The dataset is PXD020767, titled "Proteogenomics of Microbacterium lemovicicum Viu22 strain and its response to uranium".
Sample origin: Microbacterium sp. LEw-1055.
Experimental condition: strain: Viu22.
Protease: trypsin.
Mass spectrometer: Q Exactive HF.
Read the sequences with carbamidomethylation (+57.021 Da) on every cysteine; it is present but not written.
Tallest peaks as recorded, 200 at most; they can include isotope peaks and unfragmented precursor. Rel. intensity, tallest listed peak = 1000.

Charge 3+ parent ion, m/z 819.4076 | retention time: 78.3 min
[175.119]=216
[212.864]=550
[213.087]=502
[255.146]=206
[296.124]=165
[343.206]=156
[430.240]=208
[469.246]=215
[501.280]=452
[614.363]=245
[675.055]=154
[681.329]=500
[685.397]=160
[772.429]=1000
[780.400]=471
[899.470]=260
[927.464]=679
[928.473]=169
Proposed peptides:
1. RSPQPDVFPDTTDEVSAIASAPR | very strong
Modified residues: none; Formula: C105H166N30O38; Calculated monoisotopic mass: 2455.1979 Da; Mass error: +1.2 ppm; Order not shown by the fragments: R1-Q4, P5-D6, P9-V15, A21-P22
Fragment assignments:
m/z 175.119: y1
m/z 213.087: int(PD)
m/z 255.146: y2-NH3
m/z 343.206: y3
m/z 430.240: y4
m/z 469.246: b4
m/z 501.280: y5
m/z 614.363: y6
m/z 681.329: b6
m/z 685.397: y7
m/z 772.429: y8
m/z 780.400: b7
m/z 899.470: a8
m/z 927.464: b8
m/z 928.473: b8 iso1